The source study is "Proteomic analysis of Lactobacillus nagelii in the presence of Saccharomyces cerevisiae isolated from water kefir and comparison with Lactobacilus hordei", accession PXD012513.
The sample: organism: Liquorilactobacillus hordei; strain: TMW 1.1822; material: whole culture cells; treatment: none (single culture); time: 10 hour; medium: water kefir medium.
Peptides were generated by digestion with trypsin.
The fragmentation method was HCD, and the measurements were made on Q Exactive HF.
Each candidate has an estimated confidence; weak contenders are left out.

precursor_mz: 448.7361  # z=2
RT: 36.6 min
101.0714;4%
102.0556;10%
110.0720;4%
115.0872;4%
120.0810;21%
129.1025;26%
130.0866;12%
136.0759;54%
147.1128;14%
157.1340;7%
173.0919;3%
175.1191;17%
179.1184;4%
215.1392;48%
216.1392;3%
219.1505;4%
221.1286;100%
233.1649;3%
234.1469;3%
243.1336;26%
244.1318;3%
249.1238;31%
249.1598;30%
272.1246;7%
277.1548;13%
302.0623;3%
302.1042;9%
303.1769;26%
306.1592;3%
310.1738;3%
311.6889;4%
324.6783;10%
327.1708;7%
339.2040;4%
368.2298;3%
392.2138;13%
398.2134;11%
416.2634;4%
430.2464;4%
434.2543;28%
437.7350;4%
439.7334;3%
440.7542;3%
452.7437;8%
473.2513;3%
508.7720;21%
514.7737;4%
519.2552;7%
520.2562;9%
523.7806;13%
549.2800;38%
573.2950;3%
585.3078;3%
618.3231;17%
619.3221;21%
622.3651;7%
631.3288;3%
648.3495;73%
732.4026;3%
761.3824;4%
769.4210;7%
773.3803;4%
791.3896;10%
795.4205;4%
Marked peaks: 175.1191 y1 +R; 306.1592 y2 +M; 434.2543 y3 +K; 549.2800 y4 +D; 648.3495 y5 +V; 324.6783 y5 2+; 795.4205 y6 +F; 398.2134 y6 2+; 249.1238 b2 +TF; 631.3288 y5-NH3; 221.1286 a2; 439.7334 p-H2O 2+; 120.0810 F immonium
Rank 1: TFVDKMR (prob. 99%)
Calculated monoisotopic mass: 895.4586 Da | Explained intensity: 40% | Bonds covered: 6 of 6 | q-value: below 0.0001 | Protein match: serine-type D-Ala-D-Ala carboxypeptidase (BSQ49_10235, A0A3Q8CZ66) | Residues: 155-161 | Neutral mass: 895.458 Da | Order not fixed by the main ion series: none